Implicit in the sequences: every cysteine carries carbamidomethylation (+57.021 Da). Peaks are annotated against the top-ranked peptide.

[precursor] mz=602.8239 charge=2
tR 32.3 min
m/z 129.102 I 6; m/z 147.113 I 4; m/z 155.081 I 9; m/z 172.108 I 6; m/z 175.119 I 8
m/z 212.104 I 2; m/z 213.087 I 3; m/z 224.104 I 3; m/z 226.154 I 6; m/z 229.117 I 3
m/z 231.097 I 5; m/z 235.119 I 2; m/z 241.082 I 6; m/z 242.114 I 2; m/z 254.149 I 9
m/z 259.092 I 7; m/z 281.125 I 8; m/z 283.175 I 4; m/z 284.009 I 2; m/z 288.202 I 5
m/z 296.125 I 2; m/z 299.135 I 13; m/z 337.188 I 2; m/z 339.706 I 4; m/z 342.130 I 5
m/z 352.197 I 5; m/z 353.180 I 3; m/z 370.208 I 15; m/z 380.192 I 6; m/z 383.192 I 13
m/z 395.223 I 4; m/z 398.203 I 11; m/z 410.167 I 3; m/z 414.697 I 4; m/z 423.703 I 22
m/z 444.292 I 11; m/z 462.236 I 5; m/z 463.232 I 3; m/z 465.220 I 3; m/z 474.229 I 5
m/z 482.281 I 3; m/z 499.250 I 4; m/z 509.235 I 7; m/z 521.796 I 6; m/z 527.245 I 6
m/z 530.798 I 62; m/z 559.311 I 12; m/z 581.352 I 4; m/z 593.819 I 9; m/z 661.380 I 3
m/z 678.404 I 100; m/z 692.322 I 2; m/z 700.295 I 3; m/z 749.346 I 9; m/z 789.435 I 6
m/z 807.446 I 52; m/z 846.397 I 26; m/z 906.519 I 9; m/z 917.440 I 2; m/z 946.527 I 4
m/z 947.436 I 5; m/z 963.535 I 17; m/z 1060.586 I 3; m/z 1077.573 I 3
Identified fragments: 155.081 -> internal GP; 175.119 -> y1; 212.104 -> internal GPG; 224.104 -> b3-18; 229.117 -> internal VE; 235.119 -> internal PH; 242.114 -> b3; 254.149 -> internal PGV; 281.125 -> b4-18; 288.202 -> y2; 299.135 -> b4; 339.706 -> y6^2; 370.208 -> a5; 380.192 -> b5-18; 383.192 -> internal PGVE; 395.223 -> y7-18^2; 398.203 -> b5; 444.292 -> y4; 463.232 -> internal VEPH; 499.250 -> a6; 509.235 -> b6-18; 521.796 -> y10-18^2; 527.245 -> b6; 530.798 -> y10^2; 559.311 -> y11^2; 581.352 -> y5; 593.819 -> parent-18^2; 661.380 -> y6-17; 678.404 -> y6; 789.435 -> y7-18; 807.446 -> y7; 906.519 -> y8; 917.440 -> b10; 963.535 -> y9; 1060.586 -> y10
Interpretation: SGPGVEPHGVLR, 99%
Elemental formula: C52H85N17O16
Calculated monoisotopic mass: 1203.6360 Da
Cleavages seen: 10 of 11
Source protein: Filamin-C (FLNC, Q14315)
Observed mass: 1203.633 Da
Order taken from the database: G9-V10

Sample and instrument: The sample originates from Homo sapiens. MS/MS fragmentation: HCD.